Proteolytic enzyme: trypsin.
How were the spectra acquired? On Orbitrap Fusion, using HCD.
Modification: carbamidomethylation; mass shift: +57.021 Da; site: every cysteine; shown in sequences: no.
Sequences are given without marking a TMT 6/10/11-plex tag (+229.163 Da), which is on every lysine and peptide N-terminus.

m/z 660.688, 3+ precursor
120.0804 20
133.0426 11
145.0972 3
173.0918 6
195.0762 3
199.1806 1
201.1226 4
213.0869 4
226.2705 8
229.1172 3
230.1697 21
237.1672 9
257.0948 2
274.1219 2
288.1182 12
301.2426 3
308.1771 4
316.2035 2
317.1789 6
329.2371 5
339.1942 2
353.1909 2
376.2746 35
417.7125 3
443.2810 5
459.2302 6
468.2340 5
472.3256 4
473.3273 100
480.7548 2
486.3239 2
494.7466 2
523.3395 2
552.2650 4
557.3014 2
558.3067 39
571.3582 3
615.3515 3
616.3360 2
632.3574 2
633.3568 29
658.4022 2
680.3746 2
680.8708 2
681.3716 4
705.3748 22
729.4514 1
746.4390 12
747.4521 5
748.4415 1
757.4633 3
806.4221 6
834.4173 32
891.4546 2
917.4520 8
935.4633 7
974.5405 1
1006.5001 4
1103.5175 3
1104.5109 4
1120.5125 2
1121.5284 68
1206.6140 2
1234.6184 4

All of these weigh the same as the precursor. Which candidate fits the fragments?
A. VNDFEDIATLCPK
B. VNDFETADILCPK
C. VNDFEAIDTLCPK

Candidate B.

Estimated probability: 99%
Labelled peaks:
376.2746  y1
473.3273  y2
237.1672  y2 2+
633.3568  y3
317.1789  y3 2+
746.4390  y4
329.2371  b1
443.2810  b2
558.3067  b3
705.3748  b4
834.4173  b5
935.4633  b6
1006.5001  b7
1121.5284  b8
1234.6184  b9
616.3360  y3-NH3
917.4520  b6-H2O
1103.5175  b8-H2O
1104.5109  b8-NH3
301.2426  a1
806.4221  a5
1206.6140  a9
145.0972  int(TA-CO)
173.0918  int(TA)
201.1226  int(DI-CO)
229.1172  int(DI)
274.1219  int(LC)
288.1182  int(TAD)
120.0804  imm F
133.0426  imm C(cam)
230.1697  intact tag